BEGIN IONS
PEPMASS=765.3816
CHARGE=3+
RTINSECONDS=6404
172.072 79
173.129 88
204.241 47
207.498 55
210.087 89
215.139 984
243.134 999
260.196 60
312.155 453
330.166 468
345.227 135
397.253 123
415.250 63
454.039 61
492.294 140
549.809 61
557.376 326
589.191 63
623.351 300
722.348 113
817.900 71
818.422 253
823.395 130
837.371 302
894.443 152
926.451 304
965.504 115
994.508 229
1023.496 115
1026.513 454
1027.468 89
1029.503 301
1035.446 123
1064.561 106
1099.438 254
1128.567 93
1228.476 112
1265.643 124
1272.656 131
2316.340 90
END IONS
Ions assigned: 260.20 (y2+), 397.25 (y3+), 623.35 (y5+), 1128.57 (y10+), 926.45 (y17++), 1026.51 (y19++), 243.13 (b2+), 330.17 (b3+), 1029.50 (b10+), 1265.64 (b12+), 965.50 (y9-CH4SO+), 894.44 (y17-CH4SO++), 994.51 (y19-CH4SO++), 312.16 (b3-H2O+), 215.14 (a2+)
Putative peptide: IESLGC[Carbamidomethyl]ANIAHVTASM[Oxidation]PEHLK, highly likely, 90%
Modified residues: carbamidomethylation on C6 and oxidation on M16
Elemental formula: C97H160N28O32S2
Theoretical neutral mass: 2293.1195 Da
Explained intensity: 62%
Cleavages seen: 9 of 20
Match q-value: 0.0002
From protein: Phosphogluconate dehydratase (edd, P56111)
Protein positions: 37-57
Order not shown by the fragments: I1-E2, G5-A10, T13-M16, P17-E18, L20-K21

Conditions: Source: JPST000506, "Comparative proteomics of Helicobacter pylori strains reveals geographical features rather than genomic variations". Conditions of this sample: organism: Helicobacter pylori. enzyme=trypsin.